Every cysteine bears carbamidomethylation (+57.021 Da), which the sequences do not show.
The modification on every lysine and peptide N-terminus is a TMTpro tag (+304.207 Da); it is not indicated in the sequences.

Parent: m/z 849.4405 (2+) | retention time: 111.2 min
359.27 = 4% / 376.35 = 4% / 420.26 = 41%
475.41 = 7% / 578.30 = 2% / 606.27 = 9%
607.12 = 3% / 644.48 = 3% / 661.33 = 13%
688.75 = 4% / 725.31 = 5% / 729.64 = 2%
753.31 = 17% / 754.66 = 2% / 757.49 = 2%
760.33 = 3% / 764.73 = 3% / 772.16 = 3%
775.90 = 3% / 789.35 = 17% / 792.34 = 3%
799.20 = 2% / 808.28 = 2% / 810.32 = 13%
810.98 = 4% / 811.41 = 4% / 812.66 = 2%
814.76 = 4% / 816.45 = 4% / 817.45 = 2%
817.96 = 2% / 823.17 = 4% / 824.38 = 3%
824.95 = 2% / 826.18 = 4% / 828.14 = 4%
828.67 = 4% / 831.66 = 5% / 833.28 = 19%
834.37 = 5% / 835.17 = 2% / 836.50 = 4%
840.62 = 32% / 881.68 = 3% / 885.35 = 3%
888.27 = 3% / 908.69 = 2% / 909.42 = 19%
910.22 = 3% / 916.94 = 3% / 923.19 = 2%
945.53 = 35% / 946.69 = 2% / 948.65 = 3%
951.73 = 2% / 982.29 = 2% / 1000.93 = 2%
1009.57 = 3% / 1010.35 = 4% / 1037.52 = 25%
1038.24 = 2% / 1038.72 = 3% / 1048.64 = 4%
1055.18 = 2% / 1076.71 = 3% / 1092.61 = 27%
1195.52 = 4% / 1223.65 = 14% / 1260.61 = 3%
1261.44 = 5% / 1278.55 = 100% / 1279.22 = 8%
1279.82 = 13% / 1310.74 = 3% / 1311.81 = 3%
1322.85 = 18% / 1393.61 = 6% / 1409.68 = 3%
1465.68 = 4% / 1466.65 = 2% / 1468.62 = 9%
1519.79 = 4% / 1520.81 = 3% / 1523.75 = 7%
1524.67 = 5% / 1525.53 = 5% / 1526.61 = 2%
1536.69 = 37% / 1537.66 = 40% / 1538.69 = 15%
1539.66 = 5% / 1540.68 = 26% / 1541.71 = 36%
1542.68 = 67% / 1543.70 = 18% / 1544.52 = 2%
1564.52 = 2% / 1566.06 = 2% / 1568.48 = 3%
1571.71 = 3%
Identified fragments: {"1278.55": "y10", "420.26": "b1", "945.53": "y8", "840.62": "precursor-H2O^2+", "1092.61": "y9", "1037.52": "b6", "909.42": "b5", "1322.85": "b8", "753.31": "b3", "789.35": "y6", "1223.65": "b7", "661.33": "y5", "810.32": "b4", "606.27": "b2", "475.41": "y4", "1523.75": "b10", "725.31": "a3", "1524.67": "b10 13C", "376.35": "y3", "1260.61": "y10-H2O", "792.34": "b4-H2O", "910.22": "b5 13C", "1409.68": "b9", "607.12": "b2 13C", "946.69": "y8 13C", "578.30": "a2"}
Candidate: DWFGVQWVSNR
Estimated confidence: 0.99
PTMs: only the fixed ones
Calculated mass: 1696.8646 Da
Share of listed intensity explained: 47%
Bonds covered: 10 of 10
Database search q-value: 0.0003
Organism: Mus musculus
Order not fixed by the main ion series: none

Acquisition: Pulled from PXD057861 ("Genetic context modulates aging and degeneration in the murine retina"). The sample analysed here came from Mus musculus. Recorded for this sample: material: retina; mixed conditions: nine mouse strains at 4, 12 and 18 months, both sexes, plus pooled carrier channel. The protein sample was treated with trypsin for digestion. Setup: Orbitrap Eclipse, CID. Low-resolution MS/MS; allow 0.5 m/z on fragment masses.